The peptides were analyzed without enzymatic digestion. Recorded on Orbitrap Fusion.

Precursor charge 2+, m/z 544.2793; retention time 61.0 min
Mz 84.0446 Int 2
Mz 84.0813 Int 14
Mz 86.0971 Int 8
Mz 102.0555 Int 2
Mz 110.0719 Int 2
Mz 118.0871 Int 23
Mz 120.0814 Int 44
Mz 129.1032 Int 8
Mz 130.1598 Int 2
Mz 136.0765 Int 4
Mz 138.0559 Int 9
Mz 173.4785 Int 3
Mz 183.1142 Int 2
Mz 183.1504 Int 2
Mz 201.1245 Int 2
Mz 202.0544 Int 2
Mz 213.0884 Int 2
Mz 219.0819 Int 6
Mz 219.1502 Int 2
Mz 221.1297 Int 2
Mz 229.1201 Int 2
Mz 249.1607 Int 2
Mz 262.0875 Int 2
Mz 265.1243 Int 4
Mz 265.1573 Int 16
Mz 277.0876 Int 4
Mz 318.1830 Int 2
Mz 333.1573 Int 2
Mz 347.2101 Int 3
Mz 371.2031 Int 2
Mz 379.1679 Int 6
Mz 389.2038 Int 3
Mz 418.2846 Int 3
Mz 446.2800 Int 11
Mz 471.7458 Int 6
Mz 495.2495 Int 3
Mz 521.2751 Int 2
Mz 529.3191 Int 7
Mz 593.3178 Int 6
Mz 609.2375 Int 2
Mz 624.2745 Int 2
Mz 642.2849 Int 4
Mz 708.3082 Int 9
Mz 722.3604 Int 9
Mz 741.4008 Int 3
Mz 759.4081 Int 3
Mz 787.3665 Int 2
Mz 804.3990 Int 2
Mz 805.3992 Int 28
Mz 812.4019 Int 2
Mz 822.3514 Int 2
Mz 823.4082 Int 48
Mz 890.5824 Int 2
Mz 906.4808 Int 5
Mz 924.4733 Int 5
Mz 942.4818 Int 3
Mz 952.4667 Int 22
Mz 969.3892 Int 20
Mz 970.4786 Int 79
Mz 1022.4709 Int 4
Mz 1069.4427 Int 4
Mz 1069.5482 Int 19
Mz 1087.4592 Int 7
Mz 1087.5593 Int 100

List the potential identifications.
KAFVM(ox)ETFV (99%)

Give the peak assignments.
imm E-H2O: 84.0446
imm K-NH3: 84.0813
imm E: 102.0555
y1+: 118.0871
imm F: 120.0814
b2-NH3+: 183.1142
y2+: 265.1573
int(M(ox)E): 277.0876
int(AFV): 318.1830
b3+: 347.2101
a4+: 418.2846
b4+: 446.2800
y4+: 495.2495
b5-CH4SO+: 529.3191
b5+: 593.3178
y5-H2O+: 624.2745
y5+: 642.2849
b6+: 722.3604
b7-CH4SO+: 759.4081
b7-H2O+: 805.3992
b7+: 823.4082
b8-CH4SO+: 906.4808
a8+: 942.4818
b8-H2O+: 952.4667
b8+: 970.4786
precursor+: 1087.5593

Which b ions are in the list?
b3, b4, b5, b6, b7 and b8.

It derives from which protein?
BOS complex subunit TMEM147 (TMEM147, Q9BVK8), residues 179 to 187.